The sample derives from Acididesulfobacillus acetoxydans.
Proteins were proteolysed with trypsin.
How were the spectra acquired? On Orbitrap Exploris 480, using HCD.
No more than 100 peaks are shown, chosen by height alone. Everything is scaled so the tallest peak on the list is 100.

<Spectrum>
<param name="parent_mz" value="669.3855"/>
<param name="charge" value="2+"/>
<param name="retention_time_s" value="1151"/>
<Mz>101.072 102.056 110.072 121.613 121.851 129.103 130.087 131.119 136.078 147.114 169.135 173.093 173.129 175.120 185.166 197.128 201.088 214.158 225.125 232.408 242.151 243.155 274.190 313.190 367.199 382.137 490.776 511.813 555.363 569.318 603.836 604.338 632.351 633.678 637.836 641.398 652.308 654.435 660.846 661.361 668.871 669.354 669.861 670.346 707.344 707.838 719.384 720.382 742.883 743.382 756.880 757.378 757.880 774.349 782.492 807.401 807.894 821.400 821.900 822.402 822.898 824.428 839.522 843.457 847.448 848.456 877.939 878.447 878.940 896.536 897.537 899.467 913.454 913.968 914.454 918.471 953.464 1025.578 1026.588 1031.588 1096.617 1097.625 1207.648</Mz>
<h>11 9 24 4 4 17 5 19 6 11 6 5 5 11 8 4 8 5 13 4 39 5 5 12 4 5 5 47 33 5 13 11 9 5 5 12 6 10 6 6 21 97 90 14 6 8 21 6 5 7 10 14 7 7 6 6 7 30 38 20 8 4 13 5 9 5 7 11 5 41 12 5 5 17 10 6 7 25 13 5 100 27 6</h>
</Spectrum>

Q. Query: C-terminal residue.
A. Residue: arginine (R).

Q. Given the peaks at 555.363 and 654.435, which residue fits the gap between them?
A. They sit 99.072 apart, and that matches valine (V) (residue mass 99.068).

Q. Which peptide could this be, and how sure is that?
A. IQAEGGQVPALVR (high)

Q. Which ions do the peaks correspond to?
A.
  175.120 y1
  274.190 y2
  555.363 y5
  654.435 y6
  782.492 y7
  839.522 y8
  896.536 y9
  1025.578 y10
  1096.617 y11
  242.151 b2
  313.190 b3
  1207.648 y12-NH3
  603.836 y12-H2O^2
  225.125 b2-NH3
  214.158 a2
  101.072 immonium Q
  102.056 immonium E
  243.155 b2 iso1
  604.338 y12-H2O^2 iso1
  897.537 y9 iso1
  1026.588 y10 iso1
  1097.625 y11 iso1

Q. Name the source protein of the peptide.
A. 3-hydroxyacyl-CoA dehydrogenase, NAD binding domain protein (DEACI_1576, A0A8S0WYR0), residues 416 to 428.

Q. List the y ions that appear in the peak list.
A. y1, y2, y5, y6, y7, y8, y9, y10 and y11.

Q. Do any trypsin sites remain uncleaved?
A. No site was missed.